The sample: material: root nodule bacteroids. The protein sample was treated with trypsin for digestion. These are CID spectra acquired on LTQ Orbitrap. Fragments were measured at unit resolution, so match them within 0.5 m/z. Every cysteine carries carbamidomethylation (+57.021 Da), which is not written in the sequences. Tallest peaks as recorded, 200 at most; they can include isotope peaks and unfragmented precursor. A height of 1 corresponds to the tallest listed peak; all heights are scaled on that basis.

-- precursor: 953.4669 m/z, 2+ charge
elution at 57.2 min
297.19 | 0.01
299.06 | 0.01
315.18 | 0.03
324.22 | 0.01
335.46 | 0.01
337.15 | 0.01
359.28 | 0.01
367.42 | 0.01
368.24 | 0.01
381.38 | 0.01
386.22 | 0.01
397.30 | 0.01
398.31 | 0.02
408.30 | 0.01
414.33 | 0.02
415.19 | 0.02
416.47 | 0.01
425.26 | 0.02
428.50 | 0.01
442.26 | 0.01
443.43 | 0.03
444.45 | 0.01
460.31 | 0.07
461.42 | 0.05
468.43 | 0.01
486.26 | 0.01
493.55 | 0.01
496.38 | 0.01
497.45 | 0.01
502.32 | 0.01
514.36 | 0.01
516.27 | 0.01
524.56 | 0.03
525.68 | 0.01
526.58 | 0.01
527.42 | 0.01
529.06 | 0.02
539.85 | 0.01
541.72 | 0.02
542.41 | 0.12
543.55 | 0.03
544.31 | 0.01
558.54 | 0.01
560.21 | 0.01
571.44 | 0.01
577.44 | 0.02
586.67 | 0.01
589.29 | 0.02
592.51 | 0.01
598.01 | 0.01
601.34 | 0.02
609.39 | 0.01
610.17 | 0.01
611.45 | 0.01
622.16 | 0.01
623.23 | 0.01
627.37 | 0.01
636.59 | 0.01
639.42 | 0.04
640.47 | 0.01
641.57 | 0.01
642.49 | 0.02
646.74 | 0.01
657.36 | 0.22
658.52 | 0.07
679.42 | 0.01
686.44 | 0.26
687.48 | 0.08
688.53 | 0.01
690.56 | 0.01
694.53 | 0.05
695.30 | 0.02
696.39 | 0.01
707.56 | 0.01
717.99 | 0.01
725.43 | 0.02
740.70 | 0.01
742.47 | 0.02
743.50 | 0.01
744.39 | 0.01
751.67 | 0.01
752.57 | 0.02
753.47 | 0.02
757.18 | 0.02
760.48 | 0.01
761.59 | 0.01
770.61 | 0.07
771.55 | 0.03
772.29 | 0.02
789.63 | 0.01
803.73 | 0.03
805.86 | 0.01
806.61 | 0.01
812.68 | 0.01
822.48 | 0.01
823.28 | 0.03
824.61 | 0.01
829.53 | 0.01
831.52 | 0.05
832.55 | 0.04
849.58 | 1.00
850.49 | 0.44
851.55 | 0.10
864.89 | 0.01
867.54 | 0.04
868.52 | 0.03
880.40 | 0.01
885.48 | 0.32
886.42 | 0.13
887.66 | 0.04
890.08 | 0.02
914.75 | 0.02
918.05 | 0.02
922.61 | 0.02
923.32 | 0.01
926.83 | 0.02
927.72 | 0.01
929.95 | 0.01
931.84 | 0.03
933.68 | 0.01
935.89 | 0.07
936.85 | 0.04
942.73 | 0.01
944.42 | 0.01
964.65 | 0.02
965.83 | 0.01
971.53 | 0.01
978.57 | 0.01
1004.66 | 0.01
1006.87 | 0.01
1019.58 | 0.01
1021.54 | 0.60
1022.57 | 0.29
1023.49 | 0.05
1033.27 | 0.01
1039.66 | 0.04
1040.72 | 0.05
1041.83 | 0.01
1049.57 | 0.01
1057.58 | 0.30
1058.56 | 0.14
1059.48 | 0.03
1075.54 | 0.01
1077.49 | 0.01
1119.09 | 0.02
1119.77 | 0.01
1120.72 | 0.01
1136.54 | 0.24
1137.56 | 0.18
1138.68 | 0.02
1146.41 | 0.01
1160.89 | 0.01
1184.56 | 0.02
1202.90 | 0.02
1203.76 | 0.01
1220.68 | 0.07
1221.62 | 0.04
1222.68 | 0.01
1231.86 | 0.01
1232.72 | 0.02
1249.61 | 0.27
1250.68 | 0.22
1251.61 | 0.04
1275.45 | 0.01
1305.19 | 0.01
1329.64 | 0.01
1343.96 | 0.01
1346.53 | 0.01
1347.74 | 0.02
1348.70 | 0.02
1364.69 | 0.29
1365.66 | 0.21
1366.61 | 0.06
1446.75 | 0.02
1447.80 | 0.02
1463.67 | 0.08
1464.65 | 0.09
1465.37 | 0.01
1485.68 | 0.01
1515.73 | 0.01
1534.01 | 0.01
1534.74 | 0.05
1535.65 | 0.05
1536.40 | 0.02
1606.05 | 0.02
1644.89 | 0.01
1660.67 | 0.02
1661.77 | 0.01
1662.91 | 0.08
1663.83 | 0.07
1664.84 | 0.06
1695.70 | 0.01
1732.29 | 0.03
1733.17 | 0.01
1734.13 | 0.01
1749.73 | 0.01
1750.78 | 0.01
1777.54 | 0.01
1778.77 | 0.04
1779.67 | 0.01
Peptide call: KDGAAVDIDGDYPETLAR
Conf.: high, 99%
Could also be: nothing close
Modified residues: none
Formula: C81H128N22O31
Mass error: +4.0 ppm
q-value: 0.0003
Protein: Phosphonate ABC transporter substrate-binding protein (E0H31_21360, A0A8G2MNJ0)
Position in protein: 218-235
Measured neutral mass: 1904.919 Da
Order not shown by the fragments: K1-D2, G3-A4, G10-D11, P13-E14, T15-R18
Assignments: b5-18 425.26, y4 460.31, b6 542.41, b6 iso1 543.55, b7-18 639.42, b7-18 iso1 640.47, b7 657.36, b7 iso1 658.52, y6 686.44, y6 iso1 687.48, a8 742.47, y7-18 831.52, y7 849.58, y7 iso1 850.49, b9-18 867.54, b9 885.48, b9 iso1 886.42, y9 1021.54, y9 iso1 1022.57, b11-18 1039.66, b11 1057.58, b11 iso1 1058.56, y10 1136.54, y10 iso1 1137.56, b12 1220.68, b12 iso1 1221.62, y11 1249.61, y11 iso1 1250.68, y12-17 1347.74, y12-17 iso1 1348.70, y12 1364.69, y12 iso1 1365.66, y13 1463.67, y13 iso1 1464.65, y14 1534.74, y14 iso1 1535.65, y16 1662.91, y16 iso1 1663.83